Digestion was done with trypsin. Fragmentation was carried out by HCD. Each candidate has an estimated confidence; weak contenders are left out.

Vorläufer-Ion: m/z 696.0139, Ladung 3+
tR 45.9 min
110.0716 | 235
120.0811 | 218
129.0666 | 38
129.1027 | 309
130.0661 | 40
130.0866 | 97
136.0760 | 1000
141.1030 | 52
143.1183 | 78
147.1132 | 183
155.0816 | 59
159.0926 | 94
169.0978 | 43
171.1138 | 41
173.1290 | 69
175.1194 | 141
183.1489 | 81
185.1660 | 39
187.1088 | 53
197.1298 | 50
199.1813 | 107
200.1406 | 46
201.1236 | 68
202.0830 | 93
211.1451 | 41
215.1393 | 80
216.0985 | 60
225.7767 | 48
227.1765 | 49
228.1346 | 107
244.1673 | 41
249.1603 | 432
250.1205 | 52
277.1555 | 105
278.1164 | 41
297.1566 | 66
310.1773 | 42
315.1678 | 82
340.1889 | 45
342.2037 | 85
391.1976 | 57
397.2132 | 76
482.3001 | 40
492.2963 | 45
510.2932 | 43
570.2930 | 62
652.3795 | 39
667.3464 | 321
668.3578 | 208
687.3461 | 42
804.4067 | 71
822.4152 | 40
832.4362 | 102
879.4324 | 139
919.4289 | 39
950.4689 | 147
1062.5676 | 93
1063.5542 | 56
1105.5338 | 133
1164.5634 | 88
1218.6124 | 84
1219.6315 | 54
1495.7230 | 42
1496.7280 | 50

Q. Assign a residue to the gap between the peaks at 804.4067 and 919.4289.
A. The residue matching the gap of 115.0222 is aspartate (D), residue mass 115.0269.

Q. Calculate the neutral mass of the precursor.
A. 2085.020 Da, found by subtracting 1.00728 from the m/z and multiplying the difference by 3.

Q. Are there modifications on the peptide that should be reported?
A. No, none.

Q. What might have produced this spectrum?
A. YLNSINYLSVDHPPYYK [confident]

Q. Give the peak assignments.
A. 110.0716 imm(H), 129.1027 y(1)-H2O, 130.0866 y(1)-NH3, 136.0760 imm(Y), 147.1132 y(1), 169.0978 internal SV-H2O, 173.1290 internal SI-CO, 187.1088 internal SV, 200.1406 internal LN-CO, 201.1236 internal SI, 202.0830 internal NS, 228.1346 internal LN, 249.1603 a(2), 250.1205 internal NY-CO, 277.1555 b(2), 278.1164 internal NY, 297.1566 internal LNS-H2O, 310.1773 y(2), 315.1678 internal LNS, 391.1976 b(3), 570.2930 y(4), 667.3464 y(5), 687.3461 b(6)-H2O, 804.4067 y(6), 919.4289 y(7), 1105.5338 y(9), 1218.6124 y(10), 1495.7230 y(12), 1496.7280 y(12) M+1

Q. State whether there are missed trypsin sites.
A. Missed cleavages: none.

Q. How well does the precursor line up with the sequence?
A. The calculated m/z equals 696.0142; accordingly, the error equals -0.4 ppm.

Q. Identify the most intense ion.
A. What appears at m/z 136.0760 is imm(Y), namely the immonium ion of tyrosine.

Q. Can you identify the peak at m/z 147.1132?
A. For m/z 147.1132, the assignment is y(1): the last residue (K), charge 1+.